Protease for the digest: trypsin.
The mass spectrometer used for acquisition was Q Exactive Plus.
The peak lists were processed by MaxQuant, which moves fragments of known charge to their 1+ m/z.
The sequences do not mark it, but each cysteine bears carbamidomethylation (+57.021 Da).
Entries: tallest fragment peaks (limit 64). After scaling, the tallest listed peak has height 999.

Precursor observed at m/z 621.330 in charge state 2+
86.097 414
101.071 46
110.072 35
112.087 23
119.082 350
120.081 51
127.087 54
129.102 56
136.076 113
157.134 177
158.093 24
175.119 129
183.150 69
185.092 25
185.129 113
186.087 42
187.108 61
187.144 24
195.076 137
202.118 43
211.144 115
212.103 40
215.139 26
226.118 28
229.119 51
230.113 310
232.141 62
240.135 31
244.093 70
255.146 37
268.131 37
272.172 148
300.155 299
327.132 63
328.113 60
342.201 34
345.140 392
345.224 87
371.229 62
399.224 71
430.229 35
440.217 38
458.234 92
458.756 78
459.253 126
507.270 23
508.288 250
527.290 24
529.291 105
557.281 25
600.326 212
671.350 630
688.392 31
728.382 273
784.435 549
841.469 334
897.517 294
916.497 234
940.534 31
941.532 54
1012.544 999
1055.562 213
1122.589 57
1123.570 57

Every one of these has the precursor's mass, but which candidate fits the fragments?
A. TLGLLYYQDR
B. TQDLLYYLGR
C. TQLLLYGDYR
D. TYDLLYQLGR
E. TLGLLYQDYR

B (TQDLLYYLGR). b and y ions matched: 2 for A, 10 for B, 3 for C, 3 for D and 2 for E.

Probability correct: 99%
Peak annotations: 86.097 immonium L/I, 101.071 immonium Q, 112.087 immonium R-NH3, 136.076 immonium Y, 158.093 y1-NH3, 175.119 y1, 202.118 a2, 212.103 b2-H2O, 229.119 internal-DL, 230.113 b2, 232.141 y2, 244.093 internal-QD, 327.132 b3-H2O, 328.113 b3-NH3, 342.201 internal-DLL, 345.140 b3, 345.224 y3, 440.217 b4-H2O, 508.288 y4, 671.350 y5, 784.435 y6, 897.517 y7, 1012.544 y8, 1122.589 y9-H2O, 1123.570 y9-NH3